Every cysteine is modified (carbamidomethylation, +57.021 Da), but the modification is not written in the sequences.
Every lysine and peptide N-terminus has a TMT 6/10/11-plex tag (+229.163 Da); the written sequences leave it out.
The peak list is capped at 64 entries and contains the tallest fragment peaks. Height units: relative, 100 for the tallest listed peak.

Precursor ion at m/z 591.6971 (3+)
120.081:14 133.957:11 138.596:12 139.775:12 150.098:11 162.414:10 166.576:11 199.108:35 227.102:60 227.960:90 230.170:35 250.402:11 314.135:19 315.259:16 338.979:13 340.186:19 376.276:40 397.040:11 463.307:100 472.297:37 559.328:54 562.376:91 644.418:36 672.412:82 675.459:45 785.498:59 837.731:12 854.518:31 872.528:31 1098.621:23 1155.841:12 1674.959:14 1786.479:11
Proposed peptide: IESLLSPEIVSK, near certain, 99%
Formula: C75[13C]8H143N15[15N]2O24; Calculated monoisotopic mass: 1772.0701 Da; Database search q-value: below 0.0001; Protein match: Hydroxysteroid dehydrogenase-like protein 2 (Hsdl2, Q9VB10); Protein's organism: Drosophila melanogaster
Identified fragments: 463.307 is y2; 562.376 is y3; 672.412 is b4; 227.102 is internal PE; 785.498 is b5; 559.328 is b3; 675.459 is y4; 376.276 is y1; 472.297 is b2; 644.418 is a4; 230.170 is cleaved tag; 199.108 is internal PE-CO; 872.528 is b6; 854.518 is b6-H2O; 1098.621 is b8; 314.135 is internal SPE; 340.186 is internal PEI; 315.259 is a1

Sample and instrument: This one is from Drosophila melanogaster. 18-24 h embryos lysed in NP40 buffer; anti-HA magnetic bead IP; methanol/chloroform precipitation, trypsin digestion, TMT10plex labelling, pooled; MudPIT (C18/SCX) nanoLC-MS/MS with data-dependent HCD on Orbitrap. Sample conditions: material: embryos; time: 18-24 h after egg laying; extract: anti-HA immunoprecipitation; mixed conditions: BRWD3-HA IP and Oregon-R control IP, 3 replicates each. Enzyme: trypsin. Fragmentation was carried out by HCD, with Orbitrap Fusion as the instrument.